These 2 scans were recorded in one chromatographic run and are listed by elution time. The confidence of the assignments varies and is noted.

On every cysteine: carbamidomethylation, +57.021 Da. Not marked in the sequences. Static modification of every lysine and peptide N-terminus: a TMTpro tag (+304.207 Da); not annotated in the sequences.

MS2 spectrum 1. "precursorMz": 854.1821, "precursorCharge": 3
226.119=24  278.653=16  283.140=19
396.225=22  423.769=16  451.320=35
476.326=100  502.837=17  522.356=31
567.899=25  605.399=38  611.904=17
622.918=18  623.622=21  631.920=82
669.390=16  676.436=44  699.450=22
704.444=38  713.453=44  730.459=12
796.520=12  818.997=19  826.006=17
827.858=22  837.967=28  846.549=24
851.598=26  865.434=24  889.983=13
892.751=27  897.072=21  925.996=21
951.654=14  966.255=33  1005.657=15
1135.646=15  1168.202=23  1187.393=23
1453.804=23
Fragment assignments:
  451.320 y1+ +K
  522.356 y2+ +A
  669.390 y3+ +M(ox)
  1135.646 y8+
  951.654 b3+ +KLT
  476.326 b3++
  631.920 b6++ +PIT
  713.453 b7++ +Y
  826.006 b9++ +PQ
  605.399 y3-CH4SO+
  676.436 y4-CH4SO+
  622.918 b6-H2O++
  704.444 b7-H2O++
  283.140 internal PQG
  396.225 internal PQGL
Likeliest peptide: KLTPITYPQGLAM(ox)AK (confidence 0.99)

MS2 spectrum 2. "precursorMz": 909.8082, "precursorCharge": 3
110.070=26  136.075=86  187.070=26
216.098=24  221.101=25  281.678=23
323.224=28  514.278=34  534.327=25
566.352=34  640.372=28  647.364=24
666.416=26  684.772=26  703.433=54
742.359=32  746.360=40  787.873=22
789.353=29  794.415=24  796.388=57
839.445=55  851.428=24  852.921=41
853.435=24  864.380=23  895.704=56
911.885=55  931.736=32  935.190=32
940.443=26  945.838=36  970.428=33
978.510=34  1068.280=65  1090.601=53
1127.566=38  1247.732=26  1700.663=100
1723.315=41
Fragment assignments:
  839.445 y5+
  703.433 b4+
  852.921 y14-NH3++
Likeliest peptide: DLGLSESGEDVNAAILDESGK (confidence 0.40); alternatively SEDSGIGLSASSPELSEHLRVPR (confidence 0.15)
The fragments do not clearly separate these candidates.

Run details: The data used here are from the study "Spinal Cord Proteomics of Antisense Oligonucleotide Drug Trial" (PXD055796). This sample is of Homo sapiens origin. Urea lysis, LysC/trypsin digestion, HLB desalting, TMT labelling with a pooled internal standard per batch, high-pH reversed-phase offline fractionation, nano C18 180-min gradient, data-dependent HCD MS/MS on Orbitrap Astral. Sample details: run type: fraction series; material: spinal cord tissue; extract: high-pH reversed-phase peptide fraction; fraction: 54. The proteins underwent trypsin digestion. Instrument and fragmentation method: Orbitrap Astral, HCD.